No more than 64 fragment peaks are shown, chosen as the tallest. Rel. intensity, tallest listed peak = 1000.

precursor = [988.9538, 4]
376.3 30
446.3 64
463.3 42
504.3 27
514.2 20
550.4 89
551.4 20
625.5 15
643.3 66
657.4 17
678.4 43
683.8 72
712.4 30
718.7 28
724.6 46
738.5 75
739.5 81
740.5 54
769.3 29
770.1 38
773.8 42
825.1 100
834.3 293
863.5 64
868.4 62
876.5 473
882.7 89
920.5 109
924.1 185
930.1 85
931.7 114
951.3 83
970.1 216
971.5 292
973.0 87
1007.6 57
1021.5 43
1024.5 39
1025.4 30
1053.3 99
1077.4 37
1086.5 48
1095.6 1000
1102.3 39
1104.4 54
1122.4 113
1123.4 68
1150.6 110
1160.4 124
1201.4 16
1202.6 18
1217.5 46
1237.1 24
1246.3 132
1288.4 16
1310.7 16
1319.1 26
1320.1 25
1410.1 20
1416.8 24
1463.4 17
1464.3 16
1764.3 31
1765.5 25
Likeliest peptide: (+229.16)-ESPPVS(+79.97)DTPDEGDEPMPIPEDLSTTSGGQQSSK(+229.16)
Conf.: 0.70
Next best: (+229.16)-ES(+79.97)PPVSDTPDEGDEPMPIPEDLSTTSGGQQSSK(+229.16) (0.15)
From protein: DNA-binding protein Ikaros (IKZF1, Q13422) | Protein positions: 16-48
Fragment matches under the best match:
- 376.3: y1+
- 463.3: y2+
- 550.4: y3+
- 678.4: y4+
- 863.5: y6+
- 920.5: y7+
- 1007.6: y8+
- 504.3: y8++
- 1217.5: y21++
- 739.5: b5+
- 1021.5: b7+
- 1122.4: b8+
- 931.7: b15++
- 1102.3: b18++
- 1024.5: b8-H3PO4+
- 1104.4: b8-H2O+
- 1053.3: b18-H3PO4++
- 882.7: b15-H3PO4++ or b14++
- 1150.6: b19++ or y20-H2O++
- 551.4: y3+ isotope
- 1025.4: b8-H3PO4+ isotope
- 1123.4: b8+ isotope

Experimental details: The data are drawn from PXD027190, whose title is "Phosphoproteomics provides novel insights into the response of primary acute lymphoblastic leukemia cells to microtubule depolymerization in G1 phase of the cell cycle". The sample is from Homo sapiens. Sample conditions: strain: ALL-5 primary acute lymphoblastic leukemia cells; material: cells (G1 phase, elutriated); health: acute lymphoblastic leukemia; medium: Iscove's Modified Dulbecco's Medium with supplements; extract: phosphopeptide enriched (TiO2 and Fe-NTA). Proteins were digested with trypsin. These spectra were measured on Orbitrap Fusion Lumos. Expect fragment mass errors of up to 0.5 m/z.